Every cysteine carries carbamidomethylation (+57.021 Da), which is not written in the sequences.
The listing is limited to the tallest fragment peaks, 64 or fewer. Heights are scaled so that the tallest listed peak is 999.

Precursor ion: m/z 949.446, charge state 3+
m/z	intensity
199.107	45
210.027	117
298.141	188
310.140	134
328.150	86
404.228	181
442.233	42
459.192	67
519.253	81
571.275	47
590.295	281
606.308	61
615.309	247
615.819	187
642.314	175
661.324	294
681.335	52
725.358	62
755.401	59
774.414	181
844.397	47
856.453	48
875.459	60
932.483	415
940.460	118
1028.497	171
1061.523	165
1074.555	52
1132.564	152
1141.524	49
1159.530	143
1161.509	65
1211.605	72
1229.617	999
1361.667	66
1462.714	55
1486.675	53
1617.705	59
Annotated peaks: 199.107 int(PT) | 298.141 int(PAE) | 310.140 int(PTE-H2O) | 328.150 int(PTE) | 404.228 y3 | 442.233 b4 | 459.192 int(MPTE) | 519.253 y4 | 571.275 b5 | 590.295 y5 | 606.308 y12-H2O++ | 615.309 y12++ | 642.314 b6 | 661.324 y6 | 755.401 b7 | 774.414 y7 | 844.397 y16++ | 856.453 b8 | 875.459 y8 | 932.483 y9 | 1028.497 b10 | 1061.523 y10 | 1132.564 y11 | 1141.524 b11-H2O | 1159.530 b11 | 1211.605 y12-H2O | 1229.617 y12 | 1486.675 b14 | 1617.705 b15
Proposed peptides:
* IAEQEALTGDMPTEMPAEGTLAADTQR [0.99]
Modified residues: none; Share of listed intensity explained: 86%; Bond coverage: 18 of 26; Observed mass: 2845.316 Da; Order not fixed by the main ion series: I1-Q4, G9-D10, P12-E14, T25-R27

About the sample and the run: Protein digestion was performed with trypsin. MS/MS acquired on Q Exactive.